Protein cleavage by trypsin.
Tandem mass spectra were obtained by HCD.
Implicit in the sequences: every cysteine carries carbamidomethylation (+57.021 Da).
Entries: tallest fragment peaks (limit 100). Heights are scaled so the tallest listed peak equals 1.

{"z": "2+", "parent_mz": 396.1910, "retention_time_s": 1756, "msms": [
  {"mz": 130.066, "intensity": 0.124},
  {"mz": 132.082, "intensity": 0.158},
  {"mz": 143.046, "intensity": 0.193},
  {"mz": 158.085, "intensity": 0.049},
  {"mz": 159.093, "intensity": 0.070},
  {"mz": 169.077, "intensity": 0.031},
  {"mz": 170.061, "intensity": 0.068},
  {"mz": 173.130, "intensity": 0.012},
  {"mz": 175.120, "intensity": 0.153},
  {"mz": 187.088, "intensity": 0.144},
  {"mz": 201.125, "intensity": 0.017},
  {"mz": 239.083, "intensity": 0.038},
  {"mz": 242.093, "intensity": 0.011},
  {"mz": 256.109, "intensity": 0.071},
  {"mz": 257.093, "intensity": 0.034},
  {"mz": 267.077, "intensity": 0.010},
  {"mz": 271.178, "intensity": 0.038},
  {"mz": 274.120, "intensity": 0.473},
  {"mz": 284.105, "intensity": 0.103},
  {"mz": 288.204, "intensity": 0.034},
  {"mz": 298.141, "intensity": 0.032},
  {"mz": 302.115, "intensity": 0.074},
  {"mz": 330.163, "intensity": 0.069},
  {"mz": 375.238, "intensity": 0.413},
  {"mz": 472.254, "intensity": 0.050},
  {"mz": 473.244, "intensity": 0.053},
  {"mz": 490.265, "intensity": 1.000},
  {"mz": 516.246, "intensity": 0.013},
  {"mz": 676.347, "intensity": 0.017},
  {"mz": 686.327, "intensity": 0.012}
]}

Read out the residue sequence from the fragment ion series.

At charge 2+, a precursor m/z of 396.1910 gives a neutral mass of 790.367 Da.

y series, read from the C-terminus, beginning at water plus a proton (19.018):
y1 175.120: +156.102 = R
y2 288.204: +113.084 = L/I
y3 375.238: +87.034 = S
y4 490.265: +115.027 = D
y5 676.347: +186.082 = W
Beyond the last y ion, up to the whole peptide (MH+): 115.03 = D

Answer: the peptide is DWDSIR, with calculated mass 790.361 Da. Telling L from I takes more than these masses.

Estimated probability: 99%
Annotation:
159.093  Imm-W
173.130  internal SI-28
175.120  y1
201.125  internal SI
271.178  y2-17
274.120  a2
284.105  b2-18
288.204  y2
302.115  b2
330.163  y5-17(2+)
375.238  y3
472.254  y4-18
490.265  y4
676.347  y5